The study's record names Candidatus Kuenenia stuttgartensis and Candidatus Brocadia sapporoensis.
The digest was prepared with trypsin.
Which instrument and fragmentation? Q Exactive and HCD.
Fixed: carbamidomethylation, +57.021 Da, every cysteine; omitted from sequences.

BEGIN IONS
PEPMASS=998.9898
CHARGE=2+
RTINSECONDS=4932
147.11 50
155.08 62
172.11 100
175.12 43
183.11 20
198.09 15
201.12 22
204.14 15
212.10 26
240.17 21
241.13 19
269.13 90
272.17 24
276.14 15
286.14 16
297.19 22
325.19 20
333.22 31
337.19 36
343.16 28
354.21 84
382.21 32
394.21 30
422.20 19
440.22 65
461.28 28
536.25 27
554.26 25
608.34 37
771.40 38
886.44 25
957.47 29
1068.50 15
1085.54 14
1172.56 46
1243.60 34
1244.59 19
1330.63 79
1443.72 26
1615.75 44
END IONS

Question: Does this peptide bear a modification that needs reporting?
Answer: Nope.

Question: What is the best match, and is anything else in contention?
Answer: GGPGLGDISASQADYFQSVK - high, 99%

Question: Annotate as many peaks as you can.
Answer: y1+ (147.11); y3+ (333.22); y4+ (461.28); y5+ (608.34); y6+ (771.40); y7+ (886.44); y8+ (957.47); y9+ (1085.54); y10+ (1172.56); y11+ (1243.60); y12+ (1330.63); y13+ (1443.72); y15+ (1615.75); b3+ (212.10); b4+ (269.13); b5+ (382.21); b7+ (554.26); y9-NH3+ (1068.50); b7-H2O+ (536.25); a4+ (241.13); a5+ (354.21); int GP (155.08); int IS-H2O (183.11); int IS (201.12); int FQ (276.14); int LGD (286.14); int GPGL (325.19); int GLGD (343.16); int PGLGD (440.22)

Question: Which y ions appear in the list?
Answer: y1, y3, y4, y5, y6, y7, y8, y9, y10, y11, y12, y13 and y15.